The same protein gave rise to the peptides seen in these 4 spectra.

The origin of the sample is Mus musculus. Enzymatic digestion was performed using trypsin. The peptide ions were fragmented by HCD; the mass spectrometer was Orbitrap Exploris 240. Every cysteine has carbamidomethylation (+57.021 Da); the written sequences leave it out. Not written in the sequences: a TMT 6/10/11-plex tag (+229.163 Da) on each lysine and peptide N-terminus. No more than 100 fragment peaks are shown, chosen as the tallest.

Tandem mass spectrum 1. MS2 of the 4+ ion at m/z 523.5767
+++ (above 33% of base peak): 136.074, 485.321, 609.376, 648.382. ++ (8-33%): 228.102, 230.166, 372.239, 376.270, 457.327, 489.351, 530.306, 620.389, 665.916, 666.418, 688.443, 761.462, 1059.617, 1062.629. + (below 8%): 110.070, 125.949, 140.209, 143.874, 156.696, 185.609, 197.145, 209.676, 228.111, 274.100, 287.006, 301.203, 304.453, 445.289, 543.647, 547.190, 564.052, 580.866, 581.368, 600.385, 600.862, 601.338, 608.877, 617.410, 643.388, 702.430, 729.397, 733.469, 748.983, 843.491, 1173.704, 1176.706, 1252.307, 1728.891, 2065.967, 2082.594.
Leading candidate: AALYIIGDKAQLK
Confidence: firm, 99%
Labelled peaks: Y immonium at 136.074; cleaved tag at 230.166; b1 at 301.203; b2 at 372.239; y1 at 376.270; a3 at 457.327; b3 at 485.321; y2 at 489.351; int GDK at 530.306; y6²⁺ at 580.866; y6²⁺ iso1 at 581.368; y3-NH3 at 600.385; y7-NH3²⁺ at 600.862; int GDKA at 601.338; y7²⁺ at 609.376; y3 at 617.410; a4 at 620.389; int IGDK at 643.388; b4 at 648.382; y8²⁺ at 665.916; y8²⁺ iso1 at 666.418; y4 at 688.443; b9²⁺ at 702.430; a5 at 733.469; b5 at 761.462

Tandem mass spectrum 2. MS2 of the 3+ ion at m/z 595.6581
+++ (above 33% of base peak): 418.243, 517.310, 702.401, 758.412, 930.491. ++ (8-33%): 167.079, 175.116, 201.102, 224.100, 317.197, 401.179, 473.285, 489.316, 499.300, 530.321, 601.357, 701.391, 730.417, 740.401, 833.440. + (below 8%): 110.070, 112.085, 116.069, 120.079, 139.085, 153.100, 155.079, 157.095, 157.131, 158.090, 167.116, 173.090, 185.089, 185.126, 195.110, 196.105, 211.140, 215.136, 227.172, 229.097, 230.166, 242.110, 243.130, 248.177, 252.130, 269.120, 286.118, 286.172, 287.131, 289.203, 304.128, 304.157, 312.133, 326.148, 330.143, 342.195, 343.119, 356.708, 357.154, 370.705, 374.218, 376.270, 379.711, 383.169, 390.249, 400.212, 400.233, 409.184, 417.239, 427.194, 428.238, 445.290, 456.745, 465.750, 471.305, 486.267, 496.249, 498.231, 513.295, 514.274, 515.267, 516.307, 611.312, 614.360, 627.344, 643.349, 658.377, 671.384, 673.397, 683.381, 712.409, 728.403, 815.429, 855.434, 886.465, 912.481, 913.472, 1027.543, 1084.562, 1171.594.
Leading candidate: STVPSGPPMTAILER
Confidence: firm, 99%
Labelled peaks: R-NH3 immonium at 112.085; int GP at 155.079; int PS-CO at 157.095; int AI-CO at 157.131; y1-NH3 at 158.090; int PS-H2O at 167.079; int PP-CO at 167.116; int TA at 173.090; y1 at 175.116; int PS at 185.089; int AI at 185.126; int PP at 195.110; int PM-CO at 201.102; int LE-CO at 215.136; int PSG-H2O at 224.100; int IL at 227.172; int PM at 229.097; cleaved tag at 230.166; int PSG at 242.110; int LE at 243.130; int GPP at 252.130; int MTA-H2O at 286.118; int TAI at 286.172; y2-NH3 at 287.131; a1 at 289.203; int MTA at 304.128; y2 at 304.157; int PMT-H2O at 312.133; b1 at 317.197; int PPM at 326.148; int PMT at 330.143; int GPPM at 383.169; a2 at 390.249; y3-NH3 at 400.212; b2-H2O at 400.233; int PMTA at 401.179; y3 at 417.239; b2 at 418.243; int PPMT at 427.194; y8-H2O²⁺ at 456.745; y8²⁺ at 465.750; a3 at 489.316; int PPMTA at 498.231; b3-H2O at 499.300; y4-NH3 at 513.295; y9²⁺ at 514.274; b3 at 517.310; y4 at 530.321; y5 at 601.357; int PPMTAI at 611.312; b4 at 614.360; int PMTAIL at 627.344; a5 at 673.397; b5-H2O at 683.381; b5 at 701.391; y6 at 702.401; a6 at 730.417; b6-H2O at 740.401; b6 at 758.412; y7-H2O at 815.429; y7 at 833.440; y8-H2O at 912.481; y8-NH3 at 913.472; y8 at 930.491; y9 at 1027.543; y10 at 1084.562; y11 at 1171.594

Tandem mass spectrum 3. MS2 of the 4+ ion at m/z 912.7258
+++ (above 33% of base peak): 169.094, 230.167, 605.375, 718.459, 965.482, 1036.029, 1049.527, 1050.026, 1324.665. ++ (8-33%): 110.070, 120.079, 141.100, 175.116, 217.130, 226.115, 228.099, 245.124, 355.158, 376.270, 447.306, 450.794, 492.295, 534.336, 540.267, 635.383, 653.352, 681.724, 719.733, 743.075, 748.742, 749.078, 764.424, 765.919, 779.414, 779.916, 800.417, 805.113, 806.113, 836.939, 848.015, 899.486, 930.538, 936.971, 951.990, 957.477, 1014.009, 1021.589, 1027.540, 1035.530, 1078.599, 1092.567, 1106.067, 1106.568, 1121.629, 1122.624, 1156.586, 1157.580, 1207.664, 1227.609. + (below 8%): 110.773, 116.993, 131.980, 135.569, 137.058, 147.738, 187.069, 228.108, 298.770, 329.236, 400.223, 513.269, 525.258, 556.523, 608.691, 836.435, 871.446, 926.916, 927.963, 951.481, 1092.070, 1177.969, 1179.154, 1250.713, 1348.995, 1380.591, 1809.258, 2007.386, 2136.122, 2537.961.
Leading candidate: VYLLPDGREEGVGGSGGGPALLPAEGAVFLTTYR
Confidence: firm, 99%
Labelled peaks: F immonium at 120.079; y1 at 175.116; int GPA at 226.115; cleaved tag at 230.167; b1 at 329.236; int PAEG at 355.158; b2 at 492.295; int PAEGAV at 525.258; y4 at 540.267; b3 at 605.375; y5 at 653.352; b4 at 718.459; b12²⁺ at 779.414; b12²⁺ iso1 at 779.916; y6 at 800.417; b14²⁺ at 836.435; b14²⁺ iso1 at 836.939; b15-NH3²⁺ at 871.446; y7 at 899.486; b17-H2O²⁺ at 927.963; b6 at 930.538; b17²⁺ at 936.971; b18²⁺ at 965.482; b19²⁺ at 1014.009; y9 at 1027.540; b20²⁺ at 1049.527; b20²⁺ iso1 at 1050.026; b21²⁺ at 1106.067; b21²⁺ iso1 at 1106.568; y10 at 1156.586; y10 iso1 at 1157.580; y11 at 1227.609; y12 at 1324.665

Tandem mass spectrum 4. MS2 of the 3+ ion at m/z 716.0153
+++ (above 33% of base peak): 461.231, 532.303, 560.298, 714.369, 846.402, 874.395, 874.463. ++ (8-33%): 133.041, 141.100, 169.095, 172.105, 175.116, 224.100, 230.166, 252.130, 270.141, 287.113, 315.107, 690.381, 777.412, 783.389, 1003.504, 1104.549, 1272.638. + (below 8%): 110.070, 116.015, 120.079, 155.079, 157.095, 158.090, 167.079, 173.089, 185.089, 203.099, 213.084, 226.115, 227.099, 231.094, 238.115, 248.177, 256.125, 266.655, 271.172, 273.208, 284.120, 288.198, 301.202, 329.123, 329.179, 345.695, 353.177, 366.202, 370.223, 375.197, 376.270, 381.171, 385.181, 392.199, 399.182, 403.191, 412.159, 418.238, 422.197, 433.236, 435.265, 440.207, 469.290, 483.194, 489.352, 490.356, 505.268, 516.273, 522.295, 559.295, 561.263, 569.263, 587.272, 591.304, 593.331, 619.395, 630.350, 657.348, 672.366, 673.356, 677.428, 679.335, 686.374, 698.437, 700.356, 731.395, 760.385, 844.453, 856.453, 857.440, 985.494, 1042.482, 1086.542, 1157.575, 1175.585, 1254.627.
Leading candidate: ACVPGCPATEPSPASFLR
Confidence: firm, 99%
Labelled peaks: F immonium at 120.079; C(cam) immonium at 133.041; int PA-CO at 141.100; int PG at 155.079; int PS-CO at 157.095; y1-NH3 at 158.090; int PS-H2O at 167.079; int PA at 169.095; int AT at 173.089; y1 at 175.116; int PS at 185.089; int TE-CO at 203.099; int TE-H2O at 213.084; int EP at 227.099; cleaved tag at 230.166; int TE at 231.094; int SPA-H2O at 238.115; int PAT-H2O at 252.130; int SPA at 256.125; int PAT at 270.141; y2-NH3 at 271.172; a1 at 273.208; y2 at 288.198; b1 at 301.202; int PGC at 315.107; int CPA at 329.123; y6²⁺ at 345.695; int PSPA at 353.177; int PATE at 399.182; int PASF at 403.191; int PGCP at 412.159; y3-NH3 at 418.238; a2 at 433.236; y3 at 435.265; int PSPAS at 440.207; b2 at 461.231; int PGCPA at 483.194; y4-NH3 at 505.268; int PASFL at 516.273; y4 at 522.295; a3 at 532.303; b3 at 560.298; int PSPASF at 587.272; y5 at 593.331; b4 at 657.348; y6-H2O at 672.366; y6-NH3 at 673.356; a5 at 686.374; y6 at 690.381; b5 at 714.369; y7-NH3 at 760.385; y7 at 777.412; a6 at 846.402; y8-H2O at 856.453; y8-NH3 at 857.440; b6 at 874.395; y8 at 874.463; y9-H2O at 985.494; y9 at 1003.504; b8 at 1042.482; y10-H2O at 1086.542; y10 at 1104.549; y11-H2O at 1157.575; y11 at 1175.585; y12-H2O at 1254.627; y12 at 1272.638

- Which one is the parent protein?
  Myotubularin-related protein 5 (Sbf1, Q6ZPE2).